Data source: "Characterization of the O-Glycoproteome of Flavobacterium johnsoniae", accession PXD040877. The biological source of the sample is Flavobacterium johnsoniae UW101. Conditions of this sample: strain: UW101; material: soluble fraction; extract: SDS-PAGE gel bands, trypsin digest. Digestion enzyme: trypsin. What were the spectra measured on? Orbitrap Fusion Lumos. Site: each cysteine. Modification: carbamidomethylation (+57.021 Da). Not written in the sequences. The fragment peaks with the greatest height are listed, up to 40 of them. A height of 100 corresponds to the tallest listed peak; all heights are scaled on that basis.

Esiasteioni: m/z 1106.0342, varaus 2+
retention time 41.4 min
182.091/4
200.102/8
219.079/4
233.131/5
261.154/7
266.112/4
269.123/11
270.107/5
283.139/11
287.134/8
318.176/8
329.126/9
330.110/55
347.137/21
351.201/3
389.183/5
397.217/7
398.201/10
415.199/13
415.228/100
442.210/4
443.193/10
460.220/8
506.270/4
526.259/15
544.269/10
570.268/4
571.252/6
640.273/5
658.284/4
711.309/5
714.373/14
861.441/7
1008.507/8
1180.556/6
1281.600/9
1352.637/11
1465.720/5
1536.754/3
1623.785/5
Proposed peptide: QAM[+15.9949]IQSALATGDFFGLEPGNK
Confidence in the match: 99%
Molecular formula: C97H151N25O32S; Calculated mass: 2210.0678 Da; Intensity explained: 90%; Bond coverage: 16 of 20; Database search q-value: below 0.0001; Organism: Flavobacterium johnsoniae
Labelled peaks: {"y4": 415.228, "b3-NH3": 330.110, "b3": 347.137, "y5-H2O": 526.259, "y7": 714.373, "b3-CH4SO": 283.139, "int(PGN)": 269.123, "y13": 1352.637, "y5": 544.269, "b4-NH3": 443.193, "y4-NH3": 398.201, "b3-H2O": 329.126, "y12": 1281.600, "y9": 1008.507, "y3": 318.176, "b4": 460.220, "int(QSA)": 287.134, "b2": 200.102, "y2": 261.154, "y8": 861.441, "y4-H2O": 397.217, "b5-NH3": 571.252, "y11": 1180.556, "y14": 1465.720, "y16": 1623.785, "int(M[+15.9949]IQ)": 389.183, "b4-H2O": 442.210, "b6-NH3": 658.284, "int(AM[+15.9949])": 219.079, "b2-H2O": 182.091, "b5-H2O": 570.268, "y15": 1536.754}